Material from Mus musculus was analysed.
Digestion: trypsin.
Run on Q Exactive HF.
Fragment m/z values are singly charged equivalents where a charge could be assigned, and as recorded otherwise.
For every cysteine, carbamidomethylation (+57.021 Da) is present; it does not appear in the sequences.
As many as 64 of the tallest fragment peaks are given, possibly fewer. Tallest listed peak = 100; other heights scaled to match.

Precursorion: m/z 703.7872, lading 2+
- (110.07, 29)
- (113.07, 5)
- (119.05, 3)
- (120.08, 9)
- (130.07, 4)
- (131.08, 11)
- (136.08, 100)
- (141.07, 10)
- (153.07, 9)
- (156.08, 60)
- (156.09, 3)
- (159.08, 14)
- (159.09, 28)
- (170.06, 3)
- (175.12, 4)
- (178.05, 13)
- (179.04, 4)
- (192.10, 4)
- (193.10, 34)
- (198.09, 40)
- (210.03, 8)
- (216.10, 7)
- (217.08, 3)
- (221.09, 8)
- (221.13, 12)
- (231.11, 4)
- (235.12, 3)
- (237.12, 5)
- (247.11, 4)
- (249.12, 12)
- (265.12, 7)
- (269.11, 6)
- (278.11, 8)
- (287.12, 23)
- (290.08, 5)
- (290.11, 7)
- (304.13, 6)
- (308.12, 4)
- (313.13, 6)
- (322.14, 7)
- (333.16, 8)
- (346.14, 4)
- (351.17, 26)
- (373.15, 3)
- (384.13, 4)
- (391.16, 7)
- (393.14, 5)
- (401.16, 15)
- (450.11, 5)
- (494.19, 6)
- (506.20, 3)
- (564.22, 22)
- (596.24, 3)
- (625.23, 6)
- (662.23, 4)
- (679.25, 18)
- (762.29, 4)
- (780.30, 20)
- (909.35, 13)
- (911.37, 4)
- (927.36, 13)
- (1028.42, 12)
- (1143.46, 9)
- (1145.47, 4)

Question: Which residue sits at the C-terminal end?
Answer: That is histidine (H).

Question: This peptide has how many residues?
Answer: The peptide has 12 residues.

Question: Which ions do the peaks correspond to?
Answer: immonium H (110.07); immonium F (120.08); a2 (131.08); immonium Y (136.08); b2-H2O (141.07); y1 (156.08); b2 (159.08); internal GY-CO (193.10); b3-H2O (198.09); b3 (216.10); internal TD (217.08); internal GY (221.09); internal TF-CO (221.13); internal TF-H2O (231.11); internal YT-CO (237.12); internal YT-H2O (247.11); internal TF (249.12); internal YT (265.12); y2-H2O (269.11); internal YN (278.11); y2 (287.12); internal SGY-H2O (290.11); internal GYT-H2O (304.13); internal SGY (308.12); internal GYT (322.14); y3-NH3 (384.13); internal DYN (393.14); y3 (401.16); internal TDYN (494.19); y8-NH3++ (506.20); y4 (564.22); y9++ (596.24); y5-NH3 (662.23); y5 (679.25); y6-H2O (762.29); y6 (780.30); y7-H2O (909.35); y7 (927.36); y8 (1028.42)

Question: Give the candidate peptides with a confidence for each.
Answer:
  ASGYTFTDYNMH (confidence 0.99)

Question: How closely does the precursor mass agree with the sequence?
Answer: With a calculated m/z of 703.7877, the error comes to -0.7 ppm.